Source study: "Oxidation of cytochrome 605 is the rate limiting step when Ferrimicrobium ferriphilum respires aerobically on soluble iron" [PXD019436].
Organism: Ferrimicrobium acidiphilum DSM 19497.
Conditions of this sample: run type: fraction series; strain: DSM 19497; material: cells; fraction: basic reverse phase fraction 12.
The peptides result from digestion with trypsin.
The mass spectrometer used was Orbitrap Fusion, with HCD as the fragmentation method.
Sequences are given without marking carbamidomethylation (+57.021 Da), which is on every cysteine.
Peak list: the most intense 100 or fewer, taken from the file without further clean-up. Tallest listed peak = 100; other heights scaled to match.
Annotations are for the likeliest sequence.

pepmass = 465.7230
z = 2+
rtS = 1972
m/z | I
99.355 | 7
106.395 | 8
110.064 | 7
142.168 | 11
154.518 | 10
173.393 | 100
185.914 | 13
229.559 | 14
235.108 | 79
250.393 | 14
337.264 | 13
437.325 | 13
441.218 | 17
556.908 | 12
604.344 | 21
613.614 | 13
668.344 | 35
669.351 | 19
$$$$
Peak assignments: 441.218 y3 +M(ox)FK, 668.344 y5 +NL, 604.344 y5-CH4SO, 235.108 a2, 669.351 y5 M+1
Peptide: DFNLM(ox)FK
Match probability: 90%
PTMs: oxidation on M5 | Chemical formula: C43H63N9O12S | Calculated mass: 929.4317 Da | Precursor error: -0.3 ppm | Bond coverage: 2 of 6 | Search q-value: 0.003 | Protein: Glycine--tRNA ligase (glyQS, A0A0D8FUN0) | Protein's organism: Ferrimicrobium acidiphilum | Measured neutral mass: 929.431 Da